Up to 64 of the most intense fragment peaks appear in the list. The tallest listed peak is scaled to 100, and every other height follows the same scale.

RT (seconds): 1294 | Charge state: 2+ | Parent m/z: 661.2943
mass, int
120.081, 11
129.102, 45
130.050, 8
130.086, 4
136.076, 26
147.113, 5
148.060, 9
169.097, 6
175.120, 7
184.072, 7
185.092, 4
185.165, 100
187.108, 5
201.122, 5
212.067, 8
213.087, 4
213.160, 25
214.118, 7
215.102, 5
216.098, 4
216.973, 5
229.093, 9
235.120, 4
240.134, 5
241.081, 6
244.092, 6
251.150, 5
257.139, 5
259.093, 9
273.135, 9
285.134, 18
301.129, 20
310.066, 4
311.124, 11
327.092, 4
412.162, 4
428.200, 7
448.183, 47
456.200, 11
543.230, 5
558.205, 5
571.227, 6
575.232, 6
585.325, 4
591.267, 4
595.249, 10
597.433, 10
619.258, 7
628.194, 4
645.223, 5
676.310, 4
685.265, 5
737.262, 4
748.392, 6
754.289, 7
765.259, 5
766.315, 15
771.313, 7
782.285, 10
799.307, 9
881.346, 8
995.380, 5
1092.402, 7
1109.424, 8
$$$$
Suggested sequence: IVNNDGNFHYE, probability 99%
Mods: none; Elemental formula: C58H80N16O20; Monoisotopic mass: 1320.5735 Da; Intensity explained: 56%; Bond coverage: 8 of 10; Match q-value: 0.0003; Precursor neutral mass: 1320.574 Da; Residues the ladder does not order: I1-V2, G6-N7
Fragment matches: 120.081 immonium F; 130.050 y1-H2O; 136.076 immonium Y; 148.060 y1; 185.165 a2; 213.160 b2; 214.118 internal VN; 229.093 internal NN; 257.139 internal FH-CO; 273.135 internal HY-CO; 285.134 internal FH; 301.129 internal HY; 311.124 y2; 448.183 y3; 456.200 internal GNFH; 595.249 y4; 766.315 y6; 881.346 y7; 995.380 y8; 1092.402 y9-NH3; 1109.424 y9

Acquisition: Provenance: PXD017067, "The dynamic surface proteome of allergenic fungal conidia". The sample: organism: Alternaria alternata; material: resting conidia. Digestion of the proteins employed trypsin. Tandem mass spectra were obtained on Q Exactive.